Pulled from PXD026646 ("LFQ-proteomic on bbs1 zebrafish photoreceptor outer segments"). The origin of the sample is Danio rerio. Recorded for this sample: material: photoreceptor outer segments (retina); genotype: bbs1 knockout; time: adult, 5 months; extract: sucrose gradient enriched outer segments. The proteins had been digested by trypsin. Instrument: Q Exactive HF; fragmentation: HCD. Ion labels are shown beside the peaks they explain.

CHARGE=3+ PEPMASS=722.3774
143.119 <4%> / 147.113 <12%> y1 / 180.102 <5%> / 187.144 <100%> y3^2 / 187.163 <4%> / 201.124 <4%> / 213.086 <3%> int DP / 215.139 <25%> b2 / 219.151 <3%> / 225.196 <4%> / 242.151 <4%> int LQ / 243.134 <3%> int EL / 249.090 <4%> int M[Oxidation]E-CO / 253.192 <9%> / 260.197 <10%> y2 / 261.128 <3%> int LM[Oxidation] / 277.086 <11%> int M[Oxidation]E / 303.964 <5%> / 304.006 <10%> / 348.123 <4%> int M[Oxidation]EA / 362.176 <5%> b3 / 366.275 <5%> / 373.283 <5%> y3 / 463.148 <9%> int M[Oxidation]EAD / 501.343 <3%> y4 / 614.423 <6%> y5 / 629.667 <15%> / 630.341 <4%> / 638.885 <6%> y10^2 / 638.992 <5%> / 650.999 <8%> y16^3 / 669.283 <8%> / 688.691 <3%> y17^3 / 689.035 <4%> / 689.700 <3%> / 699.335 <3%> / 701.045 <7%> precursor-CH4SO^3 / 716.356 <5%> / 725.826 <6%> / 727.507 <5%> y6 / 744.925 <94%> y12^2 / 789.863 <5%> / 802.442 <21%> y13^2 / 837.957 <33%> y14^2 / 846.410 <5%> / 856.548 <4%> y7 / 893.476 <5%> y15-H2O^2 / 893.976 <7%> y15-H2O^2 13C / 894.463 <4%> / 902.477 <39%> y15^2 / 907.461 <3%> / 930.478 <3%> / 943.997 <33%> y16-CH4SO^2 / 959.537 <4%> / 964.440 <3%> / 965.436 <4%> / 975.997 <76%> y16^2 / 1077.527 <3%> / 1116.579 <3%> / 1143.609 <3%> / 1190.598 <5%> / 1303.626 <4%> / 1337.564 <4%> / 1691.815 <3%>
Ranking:
  TLM[Oxidation]EADPDRYTELLQLIK	almost certain
Modified residues: oxidation on M3 | Monoisotopic mass: 2164.1086 Da | Backbone bonds with an ion: 14 of 17 | Protein match: 5-demethoxyubiquinone hydroxylase, mitochondrial (coq7, A2RV27) | Location: 161-178 | Protein's organism: Danio rerio | Measured neutral mass: 2164.110 Da